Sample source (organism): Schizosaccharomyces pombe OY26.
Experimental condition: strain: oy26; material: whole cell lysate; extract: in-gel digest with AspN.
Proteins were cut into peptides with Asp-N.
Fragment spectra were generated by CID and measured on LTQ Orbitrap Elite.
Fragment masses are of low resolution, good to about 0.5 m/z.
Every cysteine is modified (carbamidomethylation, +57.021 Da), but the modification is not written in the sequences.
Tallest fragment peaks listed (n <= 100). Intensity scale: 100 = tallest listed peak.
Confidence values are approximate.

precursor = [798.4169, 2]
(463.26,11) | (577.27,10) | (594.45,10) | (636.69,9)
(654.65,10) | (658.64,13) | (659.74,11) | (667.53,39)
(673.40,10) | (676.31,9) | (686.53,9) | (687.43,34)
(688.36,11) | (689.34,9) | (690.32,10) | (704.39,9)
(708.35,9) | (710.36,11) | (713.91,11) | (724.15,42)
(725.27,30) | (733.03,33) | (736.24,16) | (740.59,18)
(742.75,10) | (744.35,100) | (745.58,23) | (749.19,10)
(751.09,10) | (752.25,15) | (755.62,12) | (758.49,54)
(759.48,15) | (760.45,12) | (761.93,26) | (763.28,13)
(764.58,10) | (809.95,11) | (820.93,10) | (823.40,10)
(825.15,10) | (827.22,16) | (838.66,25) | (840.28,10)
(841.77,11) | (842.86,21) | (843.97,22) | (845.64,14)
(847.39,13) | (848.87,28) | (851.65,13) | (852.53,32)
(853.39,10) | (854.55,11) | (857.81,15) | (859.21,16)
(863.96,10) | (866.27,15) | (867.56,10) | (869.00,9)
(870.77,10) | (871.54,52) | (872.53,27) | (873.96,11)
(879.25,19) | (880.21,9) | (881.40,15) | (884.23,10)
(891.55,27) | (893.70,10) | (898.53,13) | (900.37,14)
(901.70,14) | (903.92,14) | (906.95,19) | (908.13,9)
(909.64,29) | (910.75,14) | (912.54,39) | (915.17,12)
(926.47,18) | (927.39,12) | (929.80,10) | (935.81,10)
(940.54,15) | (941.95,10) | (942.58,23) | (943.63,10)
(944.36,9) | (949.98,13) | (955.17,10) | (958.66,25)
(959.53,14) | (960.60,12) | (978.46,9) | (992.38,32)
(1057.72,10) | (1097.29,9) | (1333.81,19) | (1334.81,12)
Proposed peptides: {"KSNPFLALANNYMI": "fairly high"}
Mods: none
Chemical formula: C73H114N18O20S
Calculated mass: 1594.8177 Da
Precursor error: +0.9 ppm
Measured neutral mass: 1594.819 Da
Cleavage: one end was not made by the enzyme
Order not fixed by the main ion series: K1-L6, N10-Y12
Assignments: b7 at 758.49, b8 at 871.54, b12(2+) at 667.53, b6 at 687.43, b13(2+) at 733.03, y8 at 909.64, b8 isotope at 872.53, b9 at 942.58, b12 at 1333.81, b7 isotope at 759.48, y8 isotope at 910.75, b12 isotope at 1334.81, b8-17 at 854.55, b6 isotope at 688.36, b9 isotope at 943.63, y6-17 at 708.35